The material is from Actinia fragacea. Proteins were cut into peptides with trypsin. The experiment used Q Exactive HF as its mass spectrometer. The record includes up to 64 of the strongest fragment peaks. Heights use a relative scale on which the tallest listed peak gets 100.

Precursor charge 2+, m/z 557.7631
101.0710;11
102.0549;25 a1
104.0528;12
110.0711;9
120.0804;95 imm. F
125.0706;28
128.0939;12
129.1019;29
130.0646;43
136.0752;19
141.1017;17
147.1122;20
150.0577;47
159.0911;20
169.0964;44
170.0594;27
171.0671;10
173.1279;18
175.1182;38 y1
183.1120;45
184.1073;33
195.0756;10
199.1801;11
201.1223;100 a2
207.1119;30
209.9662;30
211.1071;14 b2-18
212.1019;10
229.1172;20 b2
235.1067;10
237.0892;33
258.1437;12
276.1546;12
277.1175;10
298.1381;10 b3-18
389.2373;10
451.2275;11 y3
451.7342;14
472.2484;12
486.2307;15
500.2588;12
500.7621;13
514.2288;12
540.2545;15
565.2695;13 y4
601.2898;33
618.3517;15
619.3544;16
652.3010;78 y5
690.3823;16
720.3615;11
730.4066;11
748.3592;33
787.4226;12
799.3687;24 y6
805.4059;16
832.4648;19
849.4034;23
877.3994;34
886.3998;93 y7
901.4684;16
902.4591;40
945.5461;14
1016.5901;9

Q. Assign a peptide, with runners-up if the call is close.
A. EVSFSNFER
Confidence: high

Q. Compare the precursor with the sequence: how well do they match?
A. With a calculated m/z of 557.7618, the error comes to +2.3 ppm.

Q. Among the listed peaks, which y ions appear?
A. y1, y3, y4, y5, y6 and y7.

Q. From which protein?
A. Uncharacterized protein LOC116301275 (LOC116301275, A0A6P8IHZ5, Actinia tenebrosa), residues 128 to 136.

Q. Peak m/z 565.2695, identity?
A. The ion y4 accounts for m/z 565.2695: the last 4 residues (NFER), charge 1+.